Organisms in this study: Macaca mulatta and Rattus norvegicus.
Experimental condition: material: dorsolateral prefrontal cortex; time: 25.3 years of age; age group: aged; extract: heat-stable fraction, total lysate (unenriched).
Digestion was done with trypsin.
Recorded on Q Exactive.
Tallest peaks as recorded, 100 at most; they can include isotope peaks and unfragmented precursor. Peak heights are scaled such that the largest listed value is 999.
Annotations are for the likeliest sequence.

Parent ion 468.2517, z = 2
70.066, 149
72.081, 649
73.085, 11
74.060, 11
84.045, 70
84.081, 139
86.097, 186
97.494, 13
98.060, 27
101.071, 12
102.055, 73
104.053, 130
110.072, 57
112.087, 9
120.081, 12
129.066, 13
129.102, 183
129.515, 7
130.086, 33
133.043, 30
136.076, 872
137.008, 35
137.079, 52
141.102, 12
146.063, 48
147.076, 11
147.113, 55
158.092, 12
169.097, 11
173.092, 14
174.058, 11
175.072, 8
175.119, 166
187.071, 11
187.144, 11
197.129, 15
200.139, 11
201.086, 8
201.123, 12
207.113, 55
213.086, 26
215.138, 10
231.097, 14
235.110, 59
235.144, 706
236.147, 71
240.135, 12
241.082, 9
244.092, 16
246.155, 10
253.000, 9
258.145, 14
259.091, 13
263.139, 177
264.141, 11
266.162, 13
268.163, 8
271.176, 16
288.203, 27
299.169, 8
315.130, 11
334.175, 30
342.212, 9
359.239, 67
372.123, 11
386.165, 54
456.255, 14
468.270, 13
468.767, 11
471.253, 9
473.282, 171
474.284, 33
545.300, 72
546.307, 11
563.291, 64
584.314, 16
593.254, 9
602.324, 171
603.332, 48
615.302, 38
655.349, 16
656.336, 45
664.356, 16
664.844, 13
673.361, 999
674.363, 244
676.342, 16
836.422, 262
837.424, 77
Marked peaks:
* 175.12 = y1 +R
* 288.20 = y2 +I
* 359.24 = y3 +A
* 473.28 = y4 +N
* 602.32 = y5 +E
* 673.36 = y6 +A
* 836.42 = y7 +Y
* 263.14 = b2 +VY
* 334.18 = b3 +A
* 158.09 = y1-NH3
* 271.18 = y2-NH3
* 342.21 = y3-NH3
* 456.26 = y4-NH3
* 584.31 = y5-H2O
* 655.35 = y6-H2O
* 656.34 = y6-NH3
* 235.14 = a2
* 173.09 = internal AE-CO
* 201.09 = internal AE
* 207.11 = internal YA-CO
* 235.11 = internal YA
* 244.09 = internal EN
* 299.17 = internal NAI
* 315.13 = internal AEN
* 386.17 = internal AENA
* 72.08 = immonium V
* 84.05 = immonium E-H2O
* 86.10 = immonium L/I
* 102.06 = immonium E
* 112.09 = immonium R-NH3
* 136.08 = immonium Y
* 73.09 = immonium V isotope
* 137.08 = immonium Y isotope
* 236.15 = a2 isotope
* 264.14 = b2 isotope
* 474.28 = y4 isotope
* 603.33 = y5 isotope
* 674.36 = y6 isotope
* 837.42 = y7 isotope
Candidate peptides:
* VYAENAIR (99%)
Modifications: none | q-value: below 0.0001 | Neutral mass: 934.489 Da